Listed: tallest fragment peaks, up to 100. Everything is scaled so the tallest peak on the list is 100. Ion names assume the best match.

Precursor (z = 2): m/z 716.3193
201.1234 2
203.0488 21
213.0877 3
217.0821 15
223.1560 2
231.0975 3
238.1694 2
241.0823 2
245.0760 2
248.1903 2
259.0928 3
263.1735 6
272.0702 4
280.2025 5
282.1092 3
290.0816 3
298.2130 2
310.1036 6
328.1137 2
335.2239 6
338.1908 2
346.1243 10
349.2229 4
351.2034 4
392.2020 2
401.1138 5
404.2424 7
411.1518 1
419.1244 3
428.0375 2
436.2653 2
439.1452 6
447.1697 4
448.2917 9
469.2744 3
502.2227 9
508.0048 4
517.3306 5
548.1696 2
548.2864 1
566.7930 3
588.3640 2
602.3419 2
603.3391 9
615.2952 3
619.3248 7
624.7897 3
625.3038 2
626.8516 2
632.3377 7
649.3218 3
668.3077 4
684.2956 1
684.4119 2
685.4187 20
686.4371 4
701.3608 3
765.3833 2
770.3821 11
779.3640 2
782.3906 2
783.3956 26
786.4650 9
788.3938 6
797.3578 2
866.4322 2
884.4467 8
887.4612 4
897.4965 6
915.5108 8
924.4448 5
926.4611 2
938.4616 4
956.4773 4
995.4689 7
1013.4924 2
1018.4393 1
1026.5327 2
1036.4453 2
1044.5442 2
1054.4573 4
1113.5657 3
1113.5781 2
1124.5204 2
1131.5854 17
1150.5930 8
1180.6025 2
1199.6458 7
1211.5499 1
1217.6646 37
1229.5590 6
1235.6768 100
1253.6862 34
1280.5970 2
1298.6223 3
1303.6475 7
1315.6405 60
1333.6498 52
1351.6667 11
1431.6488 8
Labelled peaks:
- 238.1694: y2
- 335.2239: y3
- 448.2917: y4
- 517.3306: y5-H3PO4
- 615.2952: y5
- 1113.5657: y10-H2O
- 1131.5854: y10
Best match: GY[Phospho]GPAR[Label:13C(6)]ES[Phospho]IPSK[Label:2H(4)] - 75%
Observed mass: 1430.624 Da

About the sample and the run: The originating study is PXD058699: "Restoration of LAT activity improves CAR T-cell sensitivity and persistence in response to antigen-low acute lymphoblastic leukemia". Organism(s): Homo sapiens. Enzyme: trypsin. For these measurements the instrument was Q Exactive HF-X. Note that fragments of known charge are reported as if singly charged.